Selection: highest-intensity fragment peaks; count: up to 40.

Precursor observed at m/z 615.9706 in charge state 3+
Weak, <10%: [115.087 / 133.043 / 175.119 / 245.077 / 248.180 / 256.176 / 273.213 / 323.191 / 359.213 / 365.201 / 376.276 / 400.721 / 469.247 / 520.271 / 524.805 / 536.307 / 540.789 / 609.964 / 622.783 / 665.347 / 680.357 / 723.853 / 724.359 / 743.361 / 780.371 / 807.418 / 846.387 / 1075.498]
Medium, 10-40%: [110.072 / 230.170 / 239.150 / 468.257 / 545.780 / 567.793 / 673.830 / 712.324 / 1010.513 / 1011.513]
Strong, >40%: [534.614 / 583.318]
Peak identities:
* 133.043 = imm C(cam)
* 230.170 = intact tag
* 245.077 = b2
* 376.276 = y1
* 468.257 = int. DVRP
* 534.614 = y11 3+
* 536.307 = y2
* 567.793 = y7 2+
* 609.964 = p-H2O 3+
* 665.347 = y3
* 673.830 = y9 2+
* 712.324 = b6
* 743.361 = y10-NH3 2+
* 780.371 = y4
Best match: EDVRPDTPRDEC[Carbamidomethyl]K[TMT6plex]
Confidence: 99%
Modified residues: carbamidomethylation on C12 and a TMT 6/10/11-plex tag on K13
Elemental formula: C72[13C]4H125N22[15N]O28S
Calculated mass: 1844.8890 Da
Mass error: +0.5 ppm
Bond coverage: 7 of 12

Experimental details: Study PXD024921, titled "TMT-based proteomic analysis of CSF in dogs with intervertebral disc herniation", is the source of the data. Sample: Canis lupus familiaris. Sample details: material: cerebrospinal fluid; multiplexed groups: intervertebral disc herniation and healthy control, with pooled internal standard. Enzyme: trypsin. Recorded on Q Exactive Plus.